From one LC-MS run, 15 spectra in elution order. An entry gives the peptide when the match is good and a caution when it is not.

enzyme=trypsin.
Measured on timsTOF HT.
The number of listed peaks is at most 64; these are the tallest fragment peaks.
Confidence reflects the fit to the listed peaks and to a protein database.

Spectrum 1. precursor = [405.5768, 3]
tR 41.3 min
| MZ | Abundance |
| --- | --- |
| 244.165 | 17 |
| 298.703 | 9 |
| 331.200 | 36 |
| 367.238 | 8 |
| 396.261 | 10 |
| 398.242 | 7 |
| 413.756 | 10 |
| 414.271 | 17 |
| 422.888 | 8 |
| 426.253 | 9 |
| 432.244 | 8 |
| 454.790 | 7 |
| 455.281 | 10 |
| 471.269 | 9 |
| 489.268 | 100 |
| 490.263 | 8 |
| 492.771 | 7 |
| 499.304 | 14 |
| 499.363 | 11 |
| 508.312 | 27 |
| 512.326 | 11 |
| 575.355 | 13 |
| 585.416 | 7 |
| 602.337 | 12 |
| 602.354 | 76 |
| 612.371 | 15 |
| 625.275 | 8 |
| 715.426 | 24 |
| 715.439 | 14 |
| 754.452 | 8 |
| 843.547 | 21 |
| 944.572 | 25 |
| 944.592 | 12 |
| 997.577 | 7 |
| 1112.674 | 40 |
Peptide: TPATKLLGTSPK picked at isotope +1
Confidence: 99%
Marked peaks: 244.165 is y2 | 331.200 is y3 | 432.244 is y4 | 489.268 is y5 | 602.354 is y6 | 715.439 is y7 | 843.547 is y8 | 944.572 is y9 | 508.312 is y10^2 | 1112.674 is y11 | 612.371 is b6 | 413.756 is y8-NH3^2 | 499.304 is y10-H2O^2 | 398.242 is internal PATK | 414.271 is internal ATKL

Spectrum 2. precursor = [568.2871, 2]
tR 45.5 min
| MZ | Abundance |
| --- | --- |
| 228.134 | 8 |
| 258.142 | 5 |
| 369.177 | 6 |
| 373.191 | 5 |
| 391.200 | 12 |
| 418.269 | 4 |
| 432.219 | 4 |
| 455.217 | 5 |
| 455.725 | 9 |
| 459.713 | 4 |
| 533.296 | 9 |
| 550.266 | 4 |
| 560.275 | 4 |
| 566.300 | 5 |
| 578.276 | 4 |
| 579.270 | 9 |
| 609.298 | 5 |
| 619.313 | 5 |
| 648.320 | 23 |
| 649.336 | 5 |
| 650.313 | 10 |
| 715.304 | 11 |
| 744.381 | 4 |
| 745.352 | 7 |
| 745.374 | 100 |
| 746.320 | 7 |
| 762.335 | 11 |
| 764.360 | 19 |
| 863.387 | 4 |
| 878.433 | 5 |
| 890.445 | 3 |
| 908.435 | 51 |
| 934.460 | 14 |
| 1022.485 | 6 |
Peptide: LNYPDN[Deamidated]ASLK
Confidence: 98%
Marked peaks: 418.269 is y4 | 533.296 is y5 | 648.320 is y6 | 745.374 is y7 | 373.191 is y7^2 | 908.435 is y8 | 1022.485 is y9 | 228.134 is b2 | 391.200 is b3 | 258.142 is y5-H2O^2

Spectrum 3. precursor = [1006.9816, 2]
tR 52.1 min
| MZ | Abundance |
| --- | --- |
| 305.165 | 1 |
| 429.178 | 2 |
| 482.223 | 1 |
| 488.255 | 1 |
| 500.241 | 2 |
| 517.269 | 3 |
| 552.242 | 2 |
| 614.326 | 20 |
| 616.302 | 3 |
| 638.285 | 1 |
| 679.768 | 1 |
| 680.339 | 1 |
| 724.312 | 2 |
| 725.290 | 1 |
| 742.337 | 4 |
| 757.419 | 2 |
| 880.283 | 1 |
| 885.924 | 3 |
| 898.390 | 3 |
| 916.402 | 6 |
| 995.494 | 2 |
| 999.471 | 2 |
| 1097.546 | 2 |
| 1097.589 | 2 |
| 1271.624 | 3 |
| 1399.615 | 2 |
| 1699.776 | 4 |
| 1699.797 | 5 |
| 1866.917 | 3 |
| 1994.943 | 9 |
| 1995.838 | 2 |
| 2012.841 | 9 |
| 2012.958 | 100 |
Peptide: ELAGEGNASSPASDIPVGGRE
Confidence: 90%
Marked peaks: 517.269 is y5 | 614.326 is y6 | 1097.546 is y11 | 1271.624 is y13 | 1699.797 is y18 | 885.924 is y19^2 | 500.241 is b5 | 742.337 is b8 | 916.402 is b10 | 1399.615 is b15 | 1866.917 is y20-NH3 | 482.223 is b5-H2O | 898.390 is b10-H2O | 2012.958 is parent

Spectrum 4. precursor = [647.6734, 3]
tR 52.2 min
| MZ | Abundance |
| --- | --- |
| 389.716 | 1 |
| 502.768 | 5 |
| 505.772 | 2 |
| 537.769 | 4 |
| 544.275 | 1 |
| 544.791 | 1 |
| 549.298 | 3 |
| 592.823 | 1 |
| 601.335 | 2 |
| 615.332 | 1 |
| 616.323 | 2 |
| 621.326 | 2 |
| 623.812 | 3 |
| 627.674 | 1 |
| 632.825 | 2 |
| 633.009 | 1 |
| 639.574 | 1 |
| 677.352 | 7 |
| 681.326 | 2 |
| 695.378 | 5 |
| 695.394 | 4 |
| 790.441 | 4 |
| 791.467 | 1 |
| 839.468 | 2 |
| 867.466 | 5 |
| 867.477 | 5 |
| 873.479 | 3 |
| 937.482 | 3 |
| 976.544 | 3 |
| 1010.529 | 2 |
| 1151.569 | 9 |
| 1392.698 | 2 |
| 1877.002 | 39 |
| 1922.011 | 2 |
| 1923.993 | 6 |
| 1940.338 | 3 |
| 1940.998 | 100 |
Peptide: NRPLVDTAHM[Oxidation]LQSISSR
Confidence: 90%
Marked peaks: 549.298 is y5 | 677.352 is y6 | 790.441 is y7 | 937.482 is y8 | 537.769 is y9^2 | 623.812 is y11^2 | 681.326 is y12^2 | 695.378 is b6 | 867.466 is b8 | 502.768 is b9^2 | 1151.569 is b10 | 632.825 is b11^2 | 1392.698 is b12 | 873.479 is y8-CH4SO | 1010.529 is y9-CH4SO | 505.772 is y9-CH4SO^2 | 389.716 is b7-H2O^2 | 839.468 is a8 | 1940.998 is parent

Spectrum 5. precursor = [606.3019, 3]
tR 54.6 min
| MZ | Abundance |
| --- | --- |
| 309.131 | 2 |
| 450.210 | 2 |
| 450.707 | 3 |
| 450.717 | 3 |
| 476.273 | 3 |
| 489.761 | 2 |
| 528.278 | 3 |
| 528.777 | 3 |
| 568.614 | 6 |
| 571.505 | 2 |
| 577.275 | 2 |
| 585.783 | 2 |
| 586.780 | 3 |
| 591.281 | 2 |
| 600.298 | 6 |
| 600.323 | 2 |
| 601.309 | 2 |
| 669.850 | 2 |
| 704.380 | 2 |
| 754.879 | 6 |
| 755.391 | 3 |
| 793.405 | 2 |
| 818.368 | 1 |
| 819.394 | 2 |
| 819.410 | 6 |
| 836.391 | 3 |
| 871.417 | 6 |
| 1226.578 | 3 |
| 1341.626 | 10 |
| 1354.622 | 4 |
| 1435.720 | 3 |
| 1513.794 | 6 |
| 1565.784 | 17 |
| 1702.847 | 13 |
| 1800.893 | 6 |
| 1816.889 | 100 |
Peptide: GGHGPQLDHVDIDLTDK
Confidence: 99%
Marked peaks: 476.273 is y4 | 704.380 is y6 | 819.410 is y7 | 528.278 is y9^2 | 585.783 is y10^2 | 754.879 is y13^2 | 1565.784 is y14 | 1702.847 is y15 | 309.131 is b4 | 450.210 is b9^2 | 1226.578 is b12 | 1341.626 is b13 | 577.275 is y10-NH3^2 | 871.417 is y16-H2O^2 | 600.298 is parent-H2O^3 | 1816.889 is parent | 528.777 is y9^2 isotope

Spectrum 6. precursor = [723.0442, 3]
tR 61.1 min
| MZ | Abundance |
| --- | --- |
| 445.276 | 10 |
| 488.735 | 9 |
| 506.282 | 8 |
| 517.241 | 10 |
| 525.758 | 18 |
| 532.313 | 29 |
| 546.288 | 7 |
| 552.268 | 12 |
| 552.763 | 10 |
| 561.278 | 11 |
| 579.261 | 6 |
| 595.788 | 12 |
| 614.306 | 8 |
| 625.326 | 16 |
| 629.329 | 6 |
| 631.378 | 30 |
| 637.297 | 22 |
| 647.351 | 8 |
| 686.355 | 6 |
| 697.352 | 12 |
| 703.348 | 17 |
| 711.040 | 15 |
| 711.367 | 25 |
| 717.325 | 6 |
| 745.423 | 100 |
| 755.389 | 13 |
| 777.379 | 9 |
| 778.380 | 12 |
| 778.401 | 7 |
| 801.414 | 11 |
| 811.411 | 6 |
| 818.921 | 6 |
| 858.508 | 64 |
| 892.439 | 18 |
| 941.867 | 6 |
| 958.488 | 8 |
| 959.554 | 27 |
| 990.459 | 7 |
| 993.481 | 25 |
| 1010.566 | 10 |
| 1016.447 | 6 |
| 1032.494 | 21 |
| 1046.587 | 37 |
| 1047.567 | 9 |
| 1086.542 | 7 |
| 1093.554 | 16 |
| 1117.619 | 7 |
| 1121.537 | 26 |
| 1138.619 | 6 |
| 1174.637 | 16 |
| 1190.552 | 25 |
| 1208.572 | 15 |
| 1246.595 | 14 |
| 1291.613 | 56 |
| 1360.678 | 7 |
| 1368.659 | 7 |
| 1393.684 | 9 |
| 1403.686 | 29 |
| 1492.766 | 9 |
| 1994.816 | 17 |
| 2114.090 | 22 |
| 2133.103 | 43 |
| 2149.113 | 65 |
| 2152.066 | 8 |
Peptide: VK[Carbamidomethyl]FNTMNTGASTINVSGLGAK
Confidence: 65%
Marked peaks: 445.276 is y5 | 532.313 is y6 | 631.378 is y7 | 745.423 is y8 | 858.508 is y9 | 959.554 is y10 | 1046.587 is y11 | 1117.619 is y12 | 1174.637 is y13 | 811.411 is y17^2 | 647.351 is b5 | 778.401 is b6 | 892.439 is b7 | 993.481 is b8 | 525.758 is b9^2 | 1121.537 is b10 | 561.278 is b10^2 | 1208.572 is b11 | 686.355 is y15-H2O^2 | 629.329 is b5-H2O | 488.735 is b8-NH3^2 | 1032.494 is b9-H2O | 517.241 is b9-NH3^2 | 552.268 is b10-H2O^2 | 552.763 is b10-NH3^2 | 1190.552 is b11-H2O | 595.788 is b11-H2O^2 | 1291.613 is b12-H2O | 703.348 is b13-NH3^2 | 1093.554 is a10

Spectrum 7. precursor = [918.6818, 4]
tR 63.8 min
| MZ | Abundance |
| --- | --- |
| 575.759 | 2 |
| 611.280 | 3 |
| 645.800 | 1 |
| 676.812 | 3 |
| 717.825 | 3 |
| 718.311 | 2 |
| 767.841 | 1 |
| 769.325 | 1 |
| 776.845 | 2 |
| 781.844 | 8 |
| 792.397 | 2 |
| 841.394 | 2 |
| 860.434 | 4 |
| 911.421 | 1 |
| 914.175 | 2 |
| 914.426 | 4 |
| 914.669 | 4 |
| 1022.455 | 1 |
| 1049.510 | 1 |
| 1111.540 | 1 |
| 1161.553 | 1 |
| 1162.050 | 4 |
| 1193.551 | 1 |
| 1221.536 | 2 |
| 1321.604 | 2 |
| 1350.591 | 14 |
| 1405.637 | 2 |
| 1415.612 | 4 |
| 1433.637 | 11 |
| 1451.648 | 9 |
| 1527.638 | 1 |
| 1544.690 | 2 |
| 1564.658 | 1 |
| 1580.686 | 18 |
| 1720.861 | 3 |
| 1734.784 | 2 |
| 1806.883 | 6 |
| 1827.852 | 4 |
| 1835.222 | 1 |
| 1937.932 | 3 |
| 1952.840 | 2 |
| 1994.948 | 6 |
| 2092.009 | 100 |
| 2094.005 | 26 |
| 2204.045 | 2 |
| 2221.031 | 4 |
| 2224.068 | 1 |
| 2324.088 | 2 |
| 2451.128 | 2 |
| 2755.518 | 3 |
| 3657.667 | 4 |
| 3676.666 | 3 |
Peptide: SGYNRLTDDQAETEPGMSP[Oxidation]E[Methyl]NLAEFEKAGAQSAK
Confidence: 35%
Marked peaks: 860.434 is y16^2 | 1806.883 is y17 | 1937.932 is y18 | 1994.948 is y19 | 2092.009 is y20 | 2221.031 is y21 | 1161.553 is y22^2 | 2451.128 is y23 | 841.394 is y24^3 | 792.397 is b7 | 1022.455 is b9 | 575.759 is b10^2 | 1221.536 is b11 | 611.280 is b11^2 | 1350.591 is b12 | 1451.648 is b13 | 1580.686 is b14 | 1734.784 is b16 | 1952.840 is b18 | 2204.045 is y21-NH3 | 1433.637 is b13-H2O | 781.844 is b14-H2O^2 | 1193.551 is a11 | 914.175 is parent-H2O^4 | 914.426 is parent-NH3^4

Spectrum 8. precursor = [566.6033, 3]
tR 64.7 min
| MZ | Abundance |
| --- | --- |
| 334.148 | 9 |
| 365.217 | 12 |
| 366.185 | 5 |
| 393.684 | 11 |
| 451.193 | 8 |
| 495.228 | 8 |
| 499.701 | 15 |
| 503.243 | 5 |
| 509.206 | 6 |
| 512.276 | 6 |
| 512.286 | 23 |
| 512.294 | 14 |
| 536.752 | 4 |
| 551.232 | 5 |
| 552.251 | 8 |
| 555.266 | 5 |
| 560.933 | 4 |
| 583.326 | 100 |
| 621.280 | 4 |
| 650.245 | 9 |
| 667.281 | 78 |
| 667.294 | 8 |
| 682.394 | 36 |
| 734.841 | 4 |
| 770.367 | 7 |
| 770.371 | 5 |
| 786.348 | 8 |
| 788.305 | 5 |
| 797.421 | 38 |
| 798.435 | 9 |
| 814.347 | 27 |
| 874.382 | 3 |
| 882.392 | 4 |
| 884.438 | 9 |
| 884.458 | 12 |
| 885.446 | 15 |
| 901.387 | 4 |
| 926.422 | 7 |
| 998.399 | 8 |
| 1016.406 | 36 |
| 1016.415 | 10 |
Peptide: SAAHQGDFSDVAFFAK
Confidence: 99%
Marked peaks: 365.217 is y3 | 512.286 is y4 | 583.326 is y5 | 682.394 is y6 | 797.421 is y7 | 884.458 is y8 | 734.841 is y13^2 | 770.367 is y14^2 | 495.228 is b5 | 552.251 is b6 | 667.281 is b7 | 334.148 is b7^2 | 814.347 is b8 | 901.387 is b9 | 451.193 is b9^2 | 1016.406 is b10 | 667.294 is b13^2 | 650.245 is b7-NH3 | 998.399 is b10-H2O | 499.701 is b10-H2O^2 | 786.348 is a8 | 560.933 is parent-NH3^3

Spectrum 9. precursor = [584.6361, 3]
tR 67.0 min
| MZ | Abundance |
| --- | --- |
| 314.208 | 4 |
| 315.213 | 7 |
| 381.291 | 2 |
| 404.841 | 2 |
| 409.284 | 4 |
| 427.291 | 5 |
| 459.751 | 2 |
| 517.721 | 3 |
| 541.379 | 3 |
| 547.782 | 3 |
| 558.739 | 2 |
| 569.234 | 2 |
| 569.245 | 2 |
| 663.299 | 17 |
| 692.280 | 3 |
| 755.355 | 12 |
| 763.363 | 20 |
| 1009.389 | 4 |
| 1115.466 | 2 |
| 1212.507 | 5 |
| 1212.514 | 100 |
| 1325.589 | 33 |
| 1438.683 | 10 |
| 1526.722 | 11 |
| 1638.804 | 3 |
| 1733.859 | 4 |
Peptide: IISLLPC[Carbamidomethyl]AEPH[Carbamidomethyl]MADK
Confidence: 45%
Also possible: IISLLPC[Carbamidomethyl]AEPHM[Carbamidomethyl]ADK [15%]; IISLLPC[Carbamidomethyl]AEPHMAD[Carbamidomethyl]K [5%]; IISLLPC[Carbamidomethyl]AEPHMADK[Carbamidomethyl] [5%]
These differ only in where the modification sits.
Marked peaks (first sequence): 755.355 is y6 | 1115.466 is y9 | 1212.514 is y10 | 1325.589 is y11 | 663.299 is y11^2 | 1438.683 is y12 | 763.363 is y13^2 | 1638.804 is y14 | 314.208 is b3 | 427.291 is b4 | 409.284 is b4-H2O

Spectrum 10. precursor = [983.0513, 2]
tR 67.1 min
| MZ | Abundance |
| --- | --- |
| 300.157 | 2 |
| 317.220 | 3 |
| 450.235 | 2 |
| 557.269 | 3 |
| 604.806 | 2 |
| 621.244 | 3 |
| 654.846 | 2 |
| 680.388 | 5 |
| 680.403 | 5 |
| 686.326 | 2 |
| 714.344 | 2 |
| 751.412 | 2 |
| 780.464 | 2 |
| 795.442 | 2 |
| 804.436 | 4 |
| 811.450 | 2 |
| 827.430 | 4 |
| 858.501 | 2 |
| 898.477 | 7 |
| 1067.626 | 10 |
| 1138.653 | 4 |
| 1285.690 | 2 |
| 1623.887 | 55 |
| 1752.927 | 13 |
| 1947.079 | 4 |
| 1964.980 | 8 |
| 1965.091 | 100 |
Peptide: VLEPQLM[Oxidation]APIQQGQVIGK
Confidence: 90%
Marked peaks: 317.220 is y3 | 1067.626 is y10 | 1138.653 is y11 | 1285.690 is y12 | 1623.887 is y15 | 1752.927 is y16 | 680.403 is b6 | 827.430 is b7 | 898.477 is b8 | 1965.091 is parent

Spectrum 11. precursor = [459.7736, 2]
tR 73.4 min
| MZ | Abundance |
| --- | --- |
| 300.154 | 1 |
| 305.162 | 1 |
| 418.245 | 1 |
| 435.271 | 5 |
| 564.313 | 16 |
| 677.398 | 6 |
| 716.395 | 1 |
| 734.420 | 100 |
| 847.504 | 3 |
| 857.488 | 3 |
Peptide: AIGLEIFR
Confidence: 99%
Marked peaks: 435.271 is y3 | 564.313 is y4 | 677.398 is y5 | 734.420 is y6 | 847.504 is y7 | 305.162 is y2-NH3 | 418.245 is y3-NH3 | 300.154 is internal GLE

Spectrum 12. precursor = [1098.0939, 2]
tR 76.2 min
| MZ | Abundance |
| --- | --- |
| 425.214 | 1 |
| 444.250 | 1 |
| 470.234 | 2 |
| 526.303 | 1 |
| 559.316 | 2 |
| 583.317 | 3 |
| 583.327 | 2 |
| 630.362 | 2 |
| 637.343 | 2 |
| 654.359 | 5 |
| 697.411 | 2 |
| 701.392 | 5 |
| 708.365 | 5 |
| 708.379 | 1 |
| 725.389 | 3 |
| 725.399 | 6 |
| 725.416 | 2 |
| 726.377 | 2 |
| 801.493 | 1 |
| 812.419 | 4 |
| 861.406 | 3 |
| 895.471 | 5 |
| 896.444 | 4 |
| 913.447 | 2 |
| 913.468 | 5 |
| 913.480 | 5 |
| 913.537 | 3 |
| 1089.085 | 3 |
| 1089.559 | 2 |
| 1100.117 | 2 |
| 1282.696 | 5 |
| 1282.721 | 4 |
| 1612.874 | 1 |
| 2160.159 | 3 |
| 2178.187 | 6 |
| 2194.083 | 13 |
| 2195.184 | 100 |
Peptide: GANINLAASTPQGSLVAAEAIAR
Confidence: 90%
Marked peaks: 559.316 is y5 | 630.362 is y6 | 701.392 is y7 | 913.537 is y9 | 1282.721 is y13 | 1612.874 is y17 | 470.234 is b5 | 583.317 is b6 | 654.359 is b7 | 725.399 is b8 | 812.419 is b9 | 913.468 is b10 | 637.343 is b7-NH3 | 708.365 is b8-NH3 | 895.471 is b10-H2O | 896.444 is b10-NH3 | 1089.085 is parent-H2O^2 | 1089.559 is parent-NH3^2 | 2195.184 is parent

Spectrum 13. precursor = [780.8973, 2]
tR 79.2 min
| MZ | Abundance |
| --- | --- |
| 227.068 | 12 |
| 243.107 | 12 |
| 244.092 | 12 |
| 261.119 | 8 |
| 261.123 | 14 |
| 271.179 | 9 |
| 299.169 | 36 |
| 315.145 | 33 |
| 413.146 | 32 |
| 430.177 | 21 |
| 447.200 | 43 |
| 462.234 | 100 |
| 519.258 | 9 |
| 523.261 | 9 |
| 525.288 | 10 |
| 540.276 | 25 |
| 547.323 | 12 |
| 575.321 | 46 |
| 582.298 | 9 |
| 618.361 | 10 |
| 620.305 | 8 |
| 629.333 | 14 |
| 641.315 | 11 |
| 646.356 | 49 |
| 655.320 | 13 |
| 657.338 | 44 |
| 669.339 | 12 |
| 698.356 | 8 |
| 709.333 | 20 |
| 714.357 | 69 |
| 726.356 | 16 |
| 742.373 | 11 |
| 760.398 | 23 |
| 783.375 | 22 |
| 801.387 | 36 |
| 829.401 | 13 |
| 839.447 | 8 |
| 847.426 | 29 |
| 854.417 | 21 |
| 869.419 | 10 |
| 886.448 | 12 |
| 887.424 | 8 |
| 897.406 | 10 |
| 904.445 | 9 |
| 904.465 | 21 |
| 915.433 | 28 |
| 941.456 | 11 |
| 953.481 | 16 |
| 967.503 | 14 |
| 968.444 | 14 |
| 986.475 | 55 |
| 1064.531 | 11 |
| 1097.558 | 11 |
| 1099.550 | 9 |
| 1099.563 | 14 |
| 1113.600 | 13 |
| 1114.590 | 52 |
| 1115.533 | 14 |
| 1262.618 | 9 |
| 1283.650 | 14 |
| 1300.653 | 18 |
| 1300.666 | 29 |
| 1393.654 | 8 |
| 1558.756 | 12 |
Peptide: NLAYIANSGPLWQN
Confidence: 99%
Marked peaks: 261.119 is y2 | 447.200 is y3 | 657.338 is y5 | 714.357 is y6 | 801.387 is y7 | 915.433 is y8 | 986.475 is y9 | 1099.550 is y10 | 1262.618 is y11 | 299.169 is b3 | 462.234 is b4 | 575.321 is b5 | 646.356 is b6 | 760.398 is b7 | 847.426 is b8 | 904.445 is b9 | 1114.590 is b11 | 1300.666 is b12 | 243.107 is y2-H2O | 244.092 is y2-NH3 | 430.177 is y3-NH3 | 783.375 is y7-H2O | 968.444 is y9-H2O | 629.333 is b6-NH3 | 886.448 is b9-H2O | 887.424 is b9-NH3 | 1097.558 is b11-NH3 | 1283.650 is b12-NH3 | 271.179 is a3 | 547.323 is a5 | 618.361 is a6 | 315.145 is internal WQ

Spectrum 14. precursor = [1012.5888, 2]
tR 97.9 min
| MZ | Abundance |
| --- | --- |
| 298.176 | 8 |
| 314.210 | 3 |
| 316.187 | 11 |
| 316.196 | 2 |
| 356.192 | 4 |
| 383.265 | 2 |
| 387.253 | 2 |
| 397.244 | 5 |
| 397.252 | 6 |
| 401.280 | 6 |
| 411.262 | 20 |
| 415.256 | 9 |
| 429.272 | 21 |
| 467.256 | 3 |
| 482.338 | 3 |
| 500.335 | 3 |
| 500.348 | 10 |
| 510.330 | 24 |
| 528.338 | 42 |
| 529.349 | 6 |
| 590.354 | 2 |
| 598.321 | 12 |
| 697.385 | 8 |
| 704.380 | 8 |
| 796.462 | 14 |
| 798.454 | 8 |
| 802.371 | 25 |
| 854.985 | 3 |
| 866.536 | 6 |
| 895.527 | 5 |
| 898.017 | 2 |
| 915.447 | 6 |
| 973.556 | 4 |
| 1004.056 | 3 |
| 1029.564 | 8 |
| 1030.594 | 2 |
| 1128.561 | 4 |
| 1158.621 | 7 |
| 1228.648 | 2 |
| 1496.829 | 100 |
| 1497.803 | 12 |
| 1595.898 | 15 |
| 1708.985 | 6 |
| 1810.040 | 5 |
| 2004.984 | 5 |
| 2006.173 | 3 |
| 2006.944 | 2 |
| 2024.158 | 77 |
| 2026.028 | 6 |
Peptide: TLTLVPQLQGGLVDGMILR
Confidence: 90%
Marked peaks: 704.380 is y6 | 973.556 is y9 | 1158.621 is y11 | 1496.829 is y14 | 1595.898 is y15 | 798.454 is y15^2 | 1708.985 is y16 | 854.985 is y16^2 | 1810.040 is y17 | 316.187 is b3 | 429.272 is b4 | 528.338 is b5 | 866.536 is b8 | 298.176 is b3-H2O | 411.262 is b4-H2O | 510.330 is b5-H2O | 401.280 is a4 | 500.348 is a5 | 2024.158 is parent | 314.210 is internal TLV | 356.192 is internal LQGG

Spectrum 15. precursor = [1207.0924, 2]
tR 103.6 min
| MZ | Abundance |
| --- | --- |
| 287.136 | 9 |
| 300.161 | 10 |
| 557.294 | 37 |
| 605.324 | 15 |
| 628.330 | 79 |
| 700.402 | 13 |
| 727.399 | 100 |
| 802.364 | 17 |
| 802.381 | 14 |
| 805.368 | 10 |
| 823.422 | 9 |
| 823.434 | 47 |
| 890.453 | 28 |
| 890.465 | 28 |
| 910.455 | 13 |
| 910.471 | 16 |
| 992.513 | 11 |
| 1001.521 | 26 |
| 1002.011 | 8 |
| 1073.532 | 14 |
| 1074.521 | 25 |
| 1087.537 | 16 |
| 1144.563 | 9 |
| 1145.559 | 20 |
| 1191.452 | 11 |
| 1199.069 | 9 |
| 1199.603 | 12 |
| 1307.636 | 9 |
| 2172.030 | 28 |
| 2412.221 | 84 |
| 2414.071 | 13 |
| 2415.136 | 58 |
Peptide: [Carbamidomethyl]-ALSDLAVYSEYAYSAFSETLR
Confidence: 75%
Marked peaks: 605.324 is y5 | 823.434 is y7 | 910.455 is y8 | 1073.532 is y9 | 1144.563 is y10 | 1307.636 is y11 | 2172.030 is y19 | 557.294 is b5 | 628.330 is b6 | 727.399 is b7 | 890.465 is b8